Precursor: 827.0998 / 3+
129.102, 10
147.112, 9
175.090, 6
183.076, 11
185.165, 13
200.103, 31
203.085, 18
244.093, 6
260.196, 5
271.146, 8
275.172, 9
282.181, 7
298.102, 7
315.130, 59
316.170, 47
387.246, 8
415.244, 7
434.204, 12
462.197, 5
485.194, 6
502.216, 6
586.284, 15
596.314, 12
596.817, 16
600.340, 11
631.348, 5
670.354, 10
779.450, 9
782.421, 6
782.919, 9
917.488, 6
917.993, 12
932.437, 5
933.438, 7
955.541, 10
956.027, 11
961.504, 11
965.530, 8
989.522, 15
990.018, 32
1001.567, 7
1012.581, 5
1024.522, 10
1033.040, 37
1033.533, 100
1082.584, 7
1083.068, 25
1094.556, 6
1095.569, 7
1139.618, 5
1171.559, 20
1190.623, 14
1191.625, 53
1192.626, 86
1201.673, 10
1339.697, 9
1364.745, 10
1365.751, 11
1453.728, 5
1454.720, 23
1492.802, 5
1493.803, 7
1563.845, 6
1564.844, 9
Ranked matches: {"VCLVSGSGNVAQYTVEKLNELGAK": "99%"}
Modifications: none
Molecular formula: C107H179N29O36S
Calculated monoisotopic mass: 2478.2788 Da
Precursor mass error: -0.5 ppm
Intensity explained: 34%
Bonds covered: 14 of 23
Measured neutral mass: 2478.278 Da
Fragment matches:
129.102 → y1-H2O
147.112 → y1
175.090 → a2
203.085 → b2
275.172 → y3
316.170 → b3
387.246 → a4
415.244 → b4
631.348 → y6
782.421 → y14(2+)
782.919 → y14(2+)+i
917.488 → y17(2+)
917.993 → y17(2+)+i
989.522 → y19(2+)
990.018 → y19(2+)+i
1001.567 → y9
1024.522 → y20-NH3(2+)
1033.040 → y20(2+)
1082.584 → y21(2+)
1094.556 → b21-NH3(2+)
1190.623 → y23(2+)
1201.673 → y11
1364.745 → y12
1365.751 → y12+i
1492.802 → y13
1493.803 → y13+i
1563.845 → y14
1564.844 → y14+i

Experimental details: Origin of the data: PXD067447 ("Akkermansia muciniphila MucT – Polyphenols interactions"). This sample is of Akkermansia muciniphila ATCC BAA-835 origin. Experimental condition: strain: MucT (ATCC BAA-835); material: cells; medium: basal medium; treatment: vehicle control; time: 12 h. Digestion: trypsin. Peptides were fragmented with HCD and the spectra were recorded on Orbitrap Exploris 480.